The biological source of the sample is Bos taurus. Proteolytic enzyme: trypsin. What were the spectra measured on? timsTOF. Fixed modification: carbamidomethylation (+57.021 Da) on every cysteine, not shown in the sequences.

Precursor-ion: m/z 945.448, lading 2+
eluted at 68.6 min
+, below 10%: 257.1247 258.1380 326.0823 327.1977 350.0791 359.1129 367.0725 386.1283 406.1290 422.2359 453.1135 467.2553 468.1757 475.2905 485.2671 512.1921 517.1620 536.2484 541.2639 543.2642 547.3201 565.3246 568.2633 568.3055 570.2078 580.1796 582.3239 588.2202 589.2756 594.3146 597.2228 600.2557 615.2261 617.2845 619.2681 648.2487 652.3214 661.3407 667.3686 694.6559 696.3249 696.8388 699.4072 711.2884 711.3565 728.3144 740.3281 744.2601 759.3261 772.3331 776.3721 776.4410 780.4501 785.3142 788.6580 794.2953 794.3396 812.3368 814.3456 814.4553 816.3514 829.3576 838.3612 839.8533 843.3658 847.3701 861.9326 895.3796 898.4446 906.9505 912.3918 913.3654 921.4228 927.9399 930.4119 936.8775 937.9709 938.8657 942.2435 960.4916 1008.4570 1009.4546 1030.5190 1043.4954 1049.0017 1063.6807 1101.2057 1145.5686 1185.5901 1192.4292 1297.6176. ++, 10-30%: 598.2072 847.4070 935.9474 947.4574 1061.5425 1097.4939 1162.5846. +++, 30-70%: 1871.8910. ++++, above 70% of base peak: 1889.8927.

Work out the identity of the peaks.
{"1889.8927": "prec", "1061.5425": "y10", "847.4070": "y8", "598.2072": "b5-NH3", "1097.4939": "b10-NH3", "1162.5846": "y11", "776.3721": "y7", "711.2884": "b6-NH3", "930.4119": "b8", "728.3144": "b6", "812.3368": "b7-NH3", "597.2228": "b5-H2O", "912.3918": "b8-H2O", "829.3576": "b7", "960.4916": "y9", "661.3407": "y6", "468.1757": "b4-H2O", "1043.4954": "b9", "475.2905": "y4", "257.1247": "b2", "913.3654": "b8-NH3", "1145.5686": "y11-NH3", "615.2261": "b5"}

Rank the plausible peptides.
QQNDELTTLADDAQSLK
Certainty: 99%

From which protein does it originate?
Hook microtubule tethering protein 3 (HOOK3, A0A3Q1LF92), residues 284 to 300.

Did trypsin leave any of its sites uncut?
Zero missed sites.